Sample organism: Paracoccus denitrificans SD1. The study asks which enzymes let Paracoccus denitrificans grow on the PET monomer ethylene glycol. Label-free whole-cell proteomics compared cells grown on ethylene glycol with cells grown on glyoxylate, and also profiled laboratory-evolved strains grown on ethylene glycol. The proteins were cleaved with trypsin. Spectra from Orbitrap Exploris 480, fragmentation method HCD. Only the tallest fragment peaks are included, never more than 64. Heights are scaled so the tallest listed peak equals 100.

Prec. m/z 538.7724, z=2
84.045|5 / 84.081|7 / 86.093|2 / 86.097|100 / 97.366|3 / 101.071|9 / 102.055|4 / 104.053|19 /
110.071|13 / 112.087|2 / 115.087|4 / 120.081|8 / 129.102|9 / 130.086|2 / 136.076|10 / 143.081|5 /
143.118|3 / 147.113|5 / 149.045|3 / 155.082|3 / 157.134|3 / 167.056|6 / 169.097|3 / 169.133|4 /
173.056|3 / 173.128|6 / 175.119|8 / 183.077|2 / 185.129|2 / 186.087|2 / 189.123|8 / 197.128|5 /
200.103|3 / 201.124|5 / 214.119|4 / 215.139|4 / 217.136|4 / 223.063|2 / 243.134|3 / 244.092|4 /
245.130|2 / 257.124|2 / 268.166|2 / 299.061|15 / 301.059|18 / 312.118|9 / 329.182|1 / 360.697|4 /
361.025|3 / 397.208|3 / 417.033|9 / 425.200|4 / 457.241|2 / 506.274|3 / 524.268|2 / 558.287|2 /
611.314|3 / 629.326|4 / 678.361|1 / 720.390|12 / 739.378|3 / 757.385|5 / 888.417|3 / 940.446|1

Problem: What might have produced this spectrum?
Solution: {"SLQQTAQMIG": 0.99}

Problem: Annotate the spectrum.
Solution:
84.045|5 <imm(Q-NH3)> / 84.081|7 <?> / 86.093|2 <?> / 86.097|100 <imm(L/I)> / 97.366|3 <?> / 101.071|9 <imm(Q)> / 102.055|4 <?> / 104.053|19 <imm(M)> /
110.071|13 <?> / 112.087|2 <?> / 115.087|4 <?> / 120.081|8 <?> / 129.102|9 <?> / 130.086|2 <?> / 136.076|10 <?> / 143.081|5 <?> /
143.118|3 <?> / 147.113|5 <?> / 149.045|3 <?> / 155.082|3 <?> / 157.134|3 <?> / 167.056|6 <?> / 169.097|3 <?> / 169.133|4 <?> /
173.056|3 <?> / 173.128|6 <a2> / 175.119|8 <?> / 183.077|2 <?> / 185.129|2 <?> / 186.087|2 <?> / 189.123|8 <y2> / 197.128|5 <?> /
200.103|3 <?> / 201.124|5 <b2> / 214.119|4 <?> / 215.139|4 <?> / 217.136|4 <?> / 223.063|2 <?> / 243.134|3 <?> / 244.092|4 <?> /
245.130|2 <?> / 257.124|2 <?> / 268.166|2 <?> / 299.061|15 <?> / 301.059|18 <?> / 312.118|9 <?> / 329.182|1 <b3> / 360.697|4 <?> /
361.025|3 <?> / 397.208|3 <?> / 417.033|9 <?> / 425.200|4 <?> / 457.241|2 <b4> / 506.274|3 <?> / 524.268|2 <?> / 558.287|2 <b5> /
611.314|3 <b6-H2O> / 629.326|4 <b6> / 678.361|1 <?> / 720.390|12 <?> / 739.378|3 <b7-H2O> / 757.385|5 <b7> / 888.417|3 <b8> / 940.446|1 <?>

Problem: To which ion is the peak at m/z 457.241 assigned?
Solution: You are looking at b4 at m/z 457.241, which corresponds to the first 4 residues (SLQQ), charge 1+.

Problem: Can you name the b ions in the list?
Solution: b2, b3, b4, b5, b6, b7 and b8.

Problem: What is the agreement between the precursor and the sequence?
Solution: The error is -2.7 ppm, given a calculated m/z of 538.7739.